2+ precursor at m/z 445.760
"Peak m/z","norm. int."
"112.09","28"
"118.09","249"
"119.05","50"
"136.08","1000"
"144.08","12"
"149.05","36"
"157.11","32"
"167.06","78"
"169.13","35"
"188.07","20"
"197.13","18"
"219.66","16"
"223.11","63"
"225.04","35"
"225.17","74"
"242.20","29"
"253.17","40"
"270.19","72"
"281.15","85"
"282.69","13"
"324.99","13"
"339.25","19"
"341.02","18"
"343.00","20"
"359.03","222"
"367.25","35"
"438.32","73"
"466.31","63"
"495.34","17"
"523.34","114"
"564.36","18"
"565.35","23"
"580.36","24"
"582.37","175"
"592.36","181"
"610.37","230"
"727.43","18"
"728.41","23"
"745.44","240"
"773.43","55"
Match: RLPVGSYV - 99%
Modifications: none
Theoretical neutral mass: 889.5022 Da
Matched intensity: 77%
Bond coverage: 6 of 7
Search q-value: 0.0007
Taxon: Equus caballus
Residues whose order the peaks leave open: R1-L2
Peaks accounted for: 136.08 imm(Y); 118.09 y1; 745.44 a7; 610.37 b6; 592.36 b6-H2O; 582.37 a6; 523.34 b5; 281.15 y2; 438.32 a4; 270.19 b2; 466.31 b4; 773.43 b7; 253.17 b2-NH3; 169.13 internal PV-CO; 367.25 b3; 242.20 a2; 112.09 imm(R-NH3); 339.25 a3; 197.13 internal PV; 495.34 a5

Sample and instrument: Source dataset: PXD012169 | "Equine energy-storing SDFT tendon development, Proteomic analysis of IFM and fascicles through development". The sample under study is from Equus caballus. Recorded for this sample: material: superficial digital flexor tendon interfascicular matrix; time: 1-2 years. Protease: trypsin. Tandem mass spectra were obtained on Q Exactive.